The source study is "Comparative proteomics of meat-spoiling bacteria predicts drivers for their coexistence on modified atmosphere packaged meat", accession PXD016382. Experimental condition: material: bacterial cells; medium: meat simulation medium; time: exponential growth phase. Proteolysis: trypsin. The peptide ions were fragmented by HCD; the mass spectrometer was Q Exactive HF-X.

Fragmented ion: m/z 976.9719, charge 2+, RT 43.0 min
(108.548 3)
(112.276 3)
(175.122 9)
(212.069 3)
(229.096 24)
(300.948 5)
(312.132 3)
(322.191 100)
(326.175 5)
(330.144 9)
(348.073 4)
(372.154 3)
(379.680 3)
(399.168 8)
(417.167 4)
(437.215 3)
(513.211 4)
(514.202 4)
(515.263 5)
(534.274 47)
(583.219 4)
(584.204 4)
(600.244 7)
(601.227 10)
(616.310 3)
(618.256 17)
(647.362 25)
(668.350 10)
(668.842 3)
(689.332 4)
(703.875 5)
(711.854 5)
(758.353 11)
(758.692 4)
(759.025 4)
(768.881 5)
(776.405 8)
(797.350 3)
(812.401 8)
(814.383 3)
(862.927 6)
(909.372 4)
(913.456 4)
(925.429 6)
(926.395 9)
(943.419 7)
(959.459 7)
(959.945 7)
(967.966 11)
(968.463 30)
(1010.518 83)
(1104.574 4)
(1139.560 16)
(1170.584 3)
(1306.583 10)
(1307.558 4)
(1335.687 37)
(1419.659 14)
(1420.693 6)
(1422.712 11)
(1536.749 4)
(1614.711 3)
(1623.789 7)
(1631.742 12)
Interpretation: NNTSNSPVEPHELPDFR (0.99)
Formula: C83H125N25O30
Calculated mass: 1951.9024 Da
Precursor mass error: +13.7 ppm
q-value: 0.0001
Taxon: Leuconostoc gasicomitatum
Interpreted peaks: {"y1": 175.122, "b2-NH3": 212.069, "b2": 229.096, "b3-H2O": 312.132, "y2": 322.191, "int PVE": 326.175, "b3": 330.144, "b4-H2O": 399.168, "y3": 437.215, "b5-H2O": 513.211, "b5-NH3": 514.202, "y4": 534.274, "b6-H2O": 600.244, "b6-NH3": 601.227, "b6": 618.256, "y5": 647.362, "y11(2+)": 668.350, "int PVEPHE": 689.332, "y12(2+)": 711.854, "y13(2+)": 768.881, "y6": 776.405, "b8-NH3": 797.350, "y14(2+)": 812.401, "b8": 814.383, "y15(2+)": 862.927, "y7": 913.456, "b9-H2O": 925.429, "b9-NH3": 926.395, "b9": 943.419, "parent-H2O(2+)": 967.966, "parent-NH3(2+)": 968.463, "y8": 1010.518, "y9": 1139.560, "b12": 1306.583, "y11": 1335.687, "b13": 1419.659, "y12": 1422.712, "y13": 1536.749, "b15-NH3": 1614.711, "y14": 1623.789, "b15": 1631.742}